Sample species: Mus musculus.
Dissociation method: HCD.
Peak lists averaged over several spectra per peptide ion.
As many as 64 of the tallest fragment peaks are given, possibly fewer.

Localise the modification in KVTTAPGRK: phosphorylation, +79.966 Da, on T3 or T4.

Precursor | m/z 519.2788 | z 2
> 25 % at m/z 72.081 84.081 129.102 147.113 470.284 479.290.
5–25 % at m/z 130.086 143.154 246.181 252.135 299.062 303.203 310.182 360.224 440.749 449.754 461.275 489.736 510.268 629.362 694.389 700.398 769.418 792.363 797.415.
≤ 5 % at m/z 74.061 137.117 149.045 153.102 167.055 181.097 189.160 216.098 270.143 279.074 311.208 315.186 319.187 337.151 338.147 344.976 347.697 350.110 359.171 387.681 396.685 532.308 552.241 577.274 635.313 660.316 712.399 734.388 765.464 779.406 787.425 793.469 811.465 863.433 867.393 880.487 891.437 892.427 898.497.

The evidence from y6++ at 315.186 and y6 at 629.362 fits T3 and not T4. The site turns out to be T3: KVT(ph)TAPGRK.

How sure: almost certain
Annotation: V immonium at 72.08 | T immonium at 74.06 | K-NH3 immonium at 84.08 | y1-H2O at 129.10 | y1-NH3 at 130.09 | y1 at 147.11 | int. TAP-H2O at 252.14 | int. TAP at 270.14 | y2 at 303.20 | b3-H3PO4 at 311.21 | y6++ at 315.19 | b7-H3PO4++ at 319.19 | b7-H2O++ at 359.17 | y3 at 360.22 | y7-H2O++ at 396.69 | precursor-H3PO4++ at 470.28 | precursor-H2O++ at 510.27 | y6 at 629.36 | b6-H2O at 660.32 | y7-H3PO4 at 712.40 | y7-H2O at 792.36 | b8-H3PO4 at 793.47 | y8-H3PO4 at 811.47 | a8 at 863.43 | b8 at 891.44 | y8-NH3 at 892.43